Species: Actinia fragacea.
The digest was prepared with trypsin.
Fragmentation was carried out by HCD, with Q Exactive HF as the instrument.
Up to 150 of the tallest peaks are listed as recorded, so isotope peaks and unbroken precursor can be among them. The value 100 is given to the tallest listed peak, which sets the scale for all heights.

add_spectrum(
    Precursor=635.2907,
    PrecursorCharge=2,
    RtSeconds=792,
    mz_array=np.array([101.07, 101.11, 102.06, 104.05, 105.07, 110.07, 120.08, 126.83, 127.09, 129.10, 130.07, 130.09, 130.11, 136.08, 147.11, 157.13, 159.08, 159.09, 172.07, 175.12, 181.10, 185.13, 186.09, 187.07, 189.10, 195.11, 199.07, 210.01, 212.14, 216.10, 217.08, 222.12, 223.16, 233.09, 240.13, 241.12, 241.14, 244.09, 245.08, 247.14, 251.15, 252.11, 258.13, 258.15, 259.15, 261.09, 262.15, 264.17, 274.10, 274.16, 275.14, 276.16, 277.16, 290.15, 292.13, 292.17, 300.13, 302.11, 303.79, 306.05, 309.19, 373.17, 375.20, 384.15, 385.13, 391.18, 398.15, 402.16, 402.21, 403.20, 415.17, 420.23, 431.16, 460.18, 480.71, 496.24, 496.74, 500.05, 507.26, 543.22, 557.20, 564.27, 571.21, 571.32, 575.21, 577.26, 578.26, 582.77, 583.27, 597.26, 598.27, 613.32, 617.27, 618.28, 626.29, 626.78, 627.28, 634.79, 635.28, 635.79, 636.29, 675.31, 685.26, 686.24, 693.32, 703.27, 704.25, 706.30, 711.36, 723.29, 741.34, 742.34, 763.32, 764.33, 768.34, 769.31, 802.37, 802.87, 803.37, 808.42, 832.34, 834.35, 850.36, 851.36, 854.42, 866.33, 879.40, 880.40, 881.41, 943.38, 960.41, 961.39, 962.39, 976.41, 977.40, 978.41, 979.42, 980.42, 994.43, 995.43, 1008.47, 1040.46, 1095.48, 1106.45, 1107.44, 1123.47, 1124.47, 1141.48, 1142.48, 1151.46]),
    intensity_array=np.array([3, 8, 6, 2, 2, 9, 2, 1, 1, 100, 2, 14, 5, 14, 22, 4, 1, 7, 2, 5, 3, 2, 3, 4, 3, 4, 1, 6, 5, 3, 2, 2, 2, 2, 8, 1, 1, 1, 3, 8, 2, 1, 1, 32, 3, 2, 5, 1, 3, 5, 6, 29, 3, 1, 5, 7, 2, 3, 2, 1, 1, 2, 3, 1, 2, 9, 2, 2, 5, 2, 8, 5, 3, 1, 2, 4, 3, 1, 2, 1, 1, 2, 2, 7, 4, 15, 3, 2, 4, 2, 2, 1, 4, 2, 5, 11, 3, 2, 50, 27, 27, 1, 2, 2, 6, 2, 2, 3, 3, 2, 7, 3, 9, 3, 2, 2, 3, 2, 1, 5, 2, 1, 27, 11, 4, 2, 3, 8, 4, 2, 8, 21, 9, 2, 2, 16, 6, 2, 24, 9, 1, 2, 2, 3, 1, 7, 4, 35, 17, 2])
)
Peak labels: imm. Q 101.07; a1 101.11; imm. E 102.06; y1-H2O 129.10; y1-NH3 130.09; y1-H2O M+1 130.11; imm. Y 136.08; y1 147.11; internal GE-CO 159.08; imm. W 159.09; internal GE 187.07; internal QS 216.10; internal DE-CO 217.08; internal DE 245.08; y2-H2O 258.15; y2-H2O M+1 259.15; a2 264.17; internal SGE 274.10; b2-H2O 274.16; b2-NH3 275.14; y2 276.16; y2 M+1 277.16; internal YQ 292.13; b2 292.17; internal WD 302.11; y3-H2O 373.17; y3 391.18; internal QSGE 402.16; b3-H2O 402.21; b3-NH3 403.20; b3 420.23; internal EWD 431.16; internal SGEW 460.18; y8-H2O++ 480.71; b4 507.26; b5 564.27; y4 577.26; y4 M+1 578.26; p-H2O++ 626.29; p-NH3++ 626.78; p-NH3++ M+1 627.28; b6-H2O 675.31; b6 693.32; y5 706.30; y6 763.32; y6 M+1 764.33; y7-H2O 832.34; y7 850.36; y7 M+1 851.36; b7 879.40; y8-H2O 960.41; y8-NH3 961.39; y8-NH3 M+1 962.39; b8-H2O 976.41; b8-NH3 977.40; y8 978.41; y8 M+1 979.42; y8 M+2 980.42; b8 994.43; b8 M+1 995.43; b9-NH3 1106.45; b9-NH3 M+1 1107.44; b9 1123.47; b9 M+1 1124.47; y9 1141.48; y9 M+1 1142.48
Likeliest peptide: KYQSGEWDEK [confident]
Formula: C56H80N14O20
Monoisotopic mass: 1268.5673 Da
Share of listed intensity explained: 64%
Bonds covered: 9 of 9
Precursor neutral mass: 1268.567 Da
Residues whose order the peaks leave open: none